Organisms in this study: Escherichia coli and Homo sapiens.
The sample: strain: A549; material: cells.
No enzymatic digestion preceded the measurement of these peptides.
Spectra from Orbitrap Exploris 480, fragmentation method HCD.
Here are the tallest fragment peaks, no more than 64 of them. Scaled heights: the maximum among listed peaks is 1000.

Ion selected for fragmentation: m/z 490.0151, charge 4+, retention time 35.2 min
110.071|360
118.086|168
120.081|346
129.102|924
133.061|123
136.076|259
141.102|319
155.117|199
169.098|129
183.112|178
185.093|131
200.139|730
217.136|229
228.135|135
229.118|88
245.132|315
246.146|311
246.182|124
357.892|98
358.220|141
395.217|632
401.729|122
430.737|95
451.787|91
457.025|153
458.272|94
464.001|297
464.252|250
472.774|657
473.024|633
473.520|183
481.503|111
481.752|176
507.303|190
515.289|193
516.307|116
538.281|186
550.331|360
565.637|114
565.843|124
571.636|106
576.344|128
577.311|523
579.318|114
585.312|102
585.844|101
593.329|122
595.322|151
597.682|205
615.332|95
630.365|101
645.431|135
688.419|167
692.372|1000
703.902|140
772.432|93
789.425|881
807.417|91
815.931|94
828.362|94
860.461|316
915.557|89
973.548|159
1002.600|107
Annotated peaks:
* 118.09 = y1
* 246.18 = y2
* 645.43 = y6
* 451.79 = y8^2
* 516.31 = y9^2
* 565.84 = y10^2
* 703.90 = y12^2
* 772.43 = y13^2
* 515.29 = y13^3
* 577.31 = y15^3
* 228.14 = b2
* 507.30 = y9-18^2
* 630.37 = y11-18^2
* 200.14 = a2
* 110.07 = H immonium
* 120.08 = F immonium
Peptide call: NLGEHEFVEEKTKVAKV, 0.99
Modified residues: none | Calculated mass: 1956.0316 Da | Precursor mass error: -0.2 ppm | Intensity explained: 23% | Bond coverage: 9 of 16 | Order not shown by the fragments: N1-L2, G3-E4, E6-F7, E10-K11, T12-A15
Apparently also in the isolation window: APSTM(+15.99)KIKIIAPPERKY (4+), giving b2 169.10, y4 595.32, y5 692.37, y6 789.43, y7 860.46, y8 973.55